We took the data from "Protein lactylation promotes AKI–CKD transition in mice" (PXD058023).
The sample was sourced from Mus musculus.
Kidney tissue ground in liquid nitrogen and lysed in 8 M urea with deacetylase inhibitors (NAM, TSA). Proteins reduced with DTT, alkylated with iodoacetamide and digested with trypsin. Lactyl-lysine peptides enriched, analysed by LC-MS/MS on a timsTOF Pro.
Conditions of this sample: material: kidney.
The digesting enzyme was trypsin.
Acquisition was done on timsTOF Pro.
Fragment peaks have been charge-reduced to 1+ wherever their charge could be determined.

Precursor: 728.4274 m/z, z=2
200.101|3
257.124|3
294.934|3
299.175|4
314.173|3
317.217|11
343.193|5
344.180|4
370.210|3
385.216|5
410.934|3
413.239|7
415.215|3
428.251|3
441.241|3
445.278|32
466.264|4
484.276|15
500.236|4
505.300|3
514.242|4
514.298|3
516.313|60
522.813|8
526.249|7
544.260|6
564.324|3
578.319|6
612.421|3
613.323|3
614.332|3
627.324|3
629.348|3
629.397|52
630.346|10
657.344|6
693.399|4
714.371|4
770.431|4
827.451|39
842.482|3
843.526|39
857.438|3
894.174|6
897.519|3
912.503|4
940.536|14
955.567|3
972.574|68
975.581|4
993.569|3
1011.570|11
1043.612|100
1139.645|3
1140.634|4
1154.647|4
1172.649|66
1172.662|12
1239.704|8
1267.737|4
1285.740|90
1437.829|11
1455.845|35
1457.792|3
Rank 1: AVIEAEK(+86.04)IAQVAK - 90%
Modifications: hydroxyisobutyrylation on K7; Formula: C65H114N16O21; Calculated mass: 1454.8344 Da; Explained intensity: 81%; Bond coverage: 9 of 12; Organism: Mus musculus; Stretches of unproven order: A1-V2, V11-K13
Assignments: AQ internal (200.101), IEA internal (314.173), y3 (317.217), EK(+86.04) internal (344.180), AQVA internal (370.210), b4 (413.239), y4-NH3 (428.251), y4 (445.278), b5-H2O (466.264), b5 (484.276), y5 (516.313), EAEK(+86.04) internal (544.260), y10-NH3²⁺ (578.319), b6 (613.323), y6 (629.397), b7 (827.451), y7 (843.526), b8 (940.536), y8 (972.574), b9-H2O (993.569), b9 (1011.570), y9 (1043.612), b10 (1139.645), y10-H2O (1154.647), y10 (1172.649), y11-H2O (1267.737), y11 (1285.740), precursor (1455.845)